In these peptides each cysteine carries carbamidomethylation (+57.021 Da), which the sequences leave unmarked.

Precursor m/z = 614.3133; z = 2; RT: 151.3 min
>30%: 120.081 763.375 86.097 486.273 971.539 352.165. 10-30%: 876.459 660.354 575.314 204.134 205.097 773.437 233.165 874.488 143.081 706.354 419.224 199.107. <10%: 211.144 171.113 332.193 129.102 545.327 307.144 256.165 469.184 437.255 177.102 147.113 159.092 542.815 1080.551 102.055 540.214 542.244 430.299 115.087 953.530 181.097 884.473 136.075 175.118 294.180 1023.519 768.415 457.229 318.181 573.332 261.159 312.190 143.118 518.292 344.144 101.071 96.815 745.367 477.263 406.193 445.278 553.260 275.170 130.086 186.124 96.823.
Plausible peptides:
* FGFIGMGVSGGAK, 95%
Molecular formula: C56H86N14O15S
Cleavages seen: 11 of 12
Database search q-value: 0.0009
Precursor neutral mass: 1226.612 Da
What each peak is: 86.097 [Imm-L/I]; 120.081 [Imm-F]; 129.102 [y1-H2O]; 130.086 [y1-NH3]; 143.118 [IG-CO internal]; 147.113 [y1]; 171.113 [IG internal]; 177.102 [a2]; 205.097 [b2]; 233.165 [FI-CO internal]; 261.159 [FI internal]; 275.170 [y3]; 318.181 [GFI internal]; 332.193 [y4]; 352.165 [b3]; 419.224 [y5]; 518.292 [y6]; 575.314 [y7]; 706.354 [y8]; 745.367 [y9-H2O]; 763.375 [y9]; 876.459 [y10]; 1023.519 [y11]; 1080.551 [y12]

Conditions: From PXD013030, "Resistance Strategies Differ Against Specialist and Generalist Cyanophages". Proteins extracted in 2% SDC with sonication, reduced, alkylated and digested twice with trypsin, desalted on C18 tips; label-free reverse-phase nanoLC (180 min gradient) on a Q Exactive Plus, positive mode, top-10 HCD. Sample conditions: organism: Synechococcus; treatment: cyanophage infection. Proteins were proteolysed with trypsin. Spectra were acquired by HCD fragmentation.